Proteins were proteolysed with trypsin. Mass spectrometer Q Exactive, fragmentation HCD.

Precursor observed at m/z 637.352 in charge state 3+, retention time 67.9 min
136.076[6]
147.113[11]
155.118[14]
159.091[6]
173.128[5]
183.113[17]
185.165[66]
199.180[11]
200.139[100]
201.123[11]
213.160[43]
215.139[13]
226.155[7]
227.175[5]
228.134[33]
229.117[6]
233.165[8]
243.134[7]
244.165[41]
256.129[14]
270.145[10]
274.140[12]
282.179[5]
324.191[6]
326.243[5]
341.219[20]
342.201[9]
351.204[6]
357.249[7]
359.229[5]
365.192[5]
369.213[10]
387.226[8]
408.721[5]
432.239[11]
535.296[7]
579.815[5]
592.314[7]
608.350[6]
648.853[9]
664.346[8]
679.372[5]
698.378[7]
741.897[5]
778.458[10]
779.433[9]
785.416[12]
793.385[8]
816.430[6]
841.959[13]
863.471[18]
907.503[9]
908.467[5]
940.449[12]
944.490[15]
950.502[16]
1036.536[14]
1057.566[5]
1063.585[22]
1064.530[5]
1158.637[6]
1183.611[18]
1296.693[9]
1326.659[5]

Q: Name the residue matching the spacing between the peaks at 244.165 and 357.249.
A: The residue mass of leucine or isoleucine (L/I) is 113.084, which matches the gap of 113.084.

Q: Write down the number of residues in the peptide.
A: A total of 17 residues.

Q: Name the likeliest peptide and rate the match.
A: NLLSSVLFEEGINHIPK 0.99

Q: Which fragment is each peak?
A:
m/z 147.11: y1 +K
m/z 244.17: y2 +P
m/z 357.25: y3 +I
m/z 608.35: y5 +NH
m/z 778.46: y7 +GI
m/z 907.50: y8 +E
m/z 1036.54: y9 +E
m/z 1183.61: y10 +F
m/z 592.31: y10++
m/z 1296.69: y11 +L
m/z 648.85: y11++
m/z 698.38: y12++ +V
m/z 741.90: y13++ +S
m/z 785.42: y14++ +S
m/z 841.96: y15++ +L
m/z 228.13: b2 +NL
m/z 341.22: b3 +L
m/z 226.16: y2-H2O
m/z 324.19: b3-NH3
m/z 200.14: a2
m/z 173.13: int LS-CO
m/z 183.11: int LS-H2O
m/z 185.17: int VL-CO
m/z 199.18: int LL-CO
m/z 201.12: int LS
m/z 213.16: int VL
m/z 227.18: int LL
m/z 256.13: int SSV-H2O
m/z 274.14: int SSV
m/z 365.19: int INH
m/z 387.23: int LSSV

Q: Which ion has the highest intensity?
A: It is a2 at m/z 200.139: the first 2 residues (NL), charge 1+, minus CO.

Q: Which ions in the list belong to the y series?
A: y1, y2, y3, y5, y7, y8, y9, y10, y11, y12, y13, y14 and y15.